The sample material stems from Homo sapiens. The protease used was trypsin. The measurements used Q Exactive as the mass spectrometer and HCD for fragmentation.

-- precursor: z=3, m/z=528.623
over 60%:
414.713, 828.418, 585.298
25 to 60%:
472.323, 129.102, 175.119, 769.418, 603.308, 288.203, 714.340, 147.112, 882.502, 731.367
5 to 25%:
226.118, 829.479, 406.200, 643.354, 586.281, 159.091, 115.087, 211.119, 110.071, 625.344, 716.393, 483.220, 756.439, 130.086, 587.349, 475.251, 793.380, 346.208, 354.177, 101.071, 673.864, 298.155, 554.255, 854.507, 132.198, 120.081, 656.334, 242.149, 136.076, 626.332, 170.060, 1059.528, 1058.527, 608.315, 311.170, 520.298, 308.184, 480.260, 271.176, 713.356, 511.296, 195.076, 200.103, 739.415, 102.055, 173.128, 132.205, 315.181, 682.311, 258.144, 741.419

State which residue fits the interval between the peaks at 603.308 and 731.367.
Taking the difference yields 128.059, in agreement with glutamine (Q), residue mass 128.059.

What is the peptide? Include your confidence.
WKQLSLPQQEAQK
Estimated confidence: near certain, 99%
Next best: none

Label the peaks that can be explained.
Q immonium: 101.071
E immonium: 102.055
y1-H2O: 129.102
y1-NH3: 130.086
y1: 147.112
W immonium: 159.091
AQ internal: 200.103
PQ internal: 226.118
QL internal: 242.149
y2-NH3: 258.144
b2-NH3: 298.155
b2: 315.181
y3: 346.208
PQQ internal: 354.177
y7-NH3 2+: 406.200
y7 2+: 414.713
y4: 475.251
PQQE internal: 483.220
PQQEA internal: 554.255
y5-H2O: 585.298
y5-NH3: 586.281
y5: 603.308
b5-H2O: 625.344
b5-NH3: 626.332
b5: 643.354
PQQEAQ internal: 682.311
y6-H2O: 713.356
y6-NH3: 714.340
y6: 731.367
b6-NH3: 739.415
b6: 756.439
y7: 828.418
Probable second peptide in the scan: ARLEDALLR (2+, m/z 528.81): y1 175.119, y2 288.203, y4 472.323, y5 587.349, b6 656.334, y6 716.393, b7 769.418, y7 829.479, b8 882.502